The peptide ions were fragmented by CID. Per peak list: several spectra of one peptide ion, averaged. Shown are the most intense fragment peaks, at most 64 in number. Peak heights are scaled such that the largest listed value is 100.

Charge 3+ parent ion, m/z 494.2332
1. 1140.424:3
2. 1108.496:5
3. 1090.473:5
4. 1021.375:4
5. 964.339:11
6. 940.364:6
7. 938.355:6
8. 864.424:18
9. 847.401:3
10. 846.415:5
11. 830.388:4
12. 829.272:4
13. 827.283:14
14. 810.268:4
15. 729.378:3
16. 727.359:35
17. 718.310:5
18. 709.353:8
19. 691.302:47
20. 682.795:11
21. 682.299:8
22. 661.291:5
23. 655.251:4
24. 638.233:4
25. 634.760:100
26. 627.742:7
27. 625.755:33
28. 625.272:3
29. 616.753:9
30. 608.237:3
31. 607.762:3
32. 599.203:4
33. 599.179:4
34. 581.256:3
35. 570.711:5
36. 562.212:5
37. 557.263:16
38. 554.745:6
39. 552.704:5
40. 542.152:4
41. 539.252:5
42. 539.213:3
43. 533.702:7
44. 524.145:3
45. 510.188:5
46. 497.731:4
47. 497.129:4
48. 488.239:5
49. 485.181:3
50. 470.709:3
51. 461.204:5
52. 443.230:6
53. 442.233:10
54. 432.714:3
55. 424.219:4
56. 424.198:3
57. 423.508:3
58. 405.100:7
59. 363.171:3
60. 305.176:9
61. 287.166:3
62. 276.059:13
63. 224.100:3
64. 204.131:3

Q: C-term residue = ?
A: Lysine, i.e. K.

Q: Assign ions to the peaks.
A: 204.13 [y2 +GK], 305.18 [y3 +T], 442.23 [y4 +H], 557.26 [y5 +D], 727.36 [y7 +GI], 864.42 [y8 +H], 432.71 [y8(2+)], 1108.50 [y10 +DE], 554.75 [y10(2+)], 634.76 [y11(2+) +C(+57.02)], 423.51 [y11(3+)], 691.30 [y12(2+) +I], 461.20 [y12(3+)], 287.17 [y3-H2O], 424.22 [y4-H2O], 539.25 [y5-H2O], 709.35 [y7-H2O], 846.42 [y8-H2O], 847.40 [y8-NH3], 424.20 [y8-NH3(2+)], 1090.47 [y10-H2O], 625.76 [y11-H2O(2+)], 682.30 [y12-H2O(2+)], 682.80 [y12-NH3(2+)], 276.06 [internal C(+57.02)D], 405.10 [internal C(+57.02)DE], 542.15 [internal C(+57.02)DEH], 443.23 [y4 13C]

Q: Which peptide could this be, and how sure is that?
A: VIC(+57.02)DEHGIDHTGK
Probability correct: 99%
Could also be: none in contention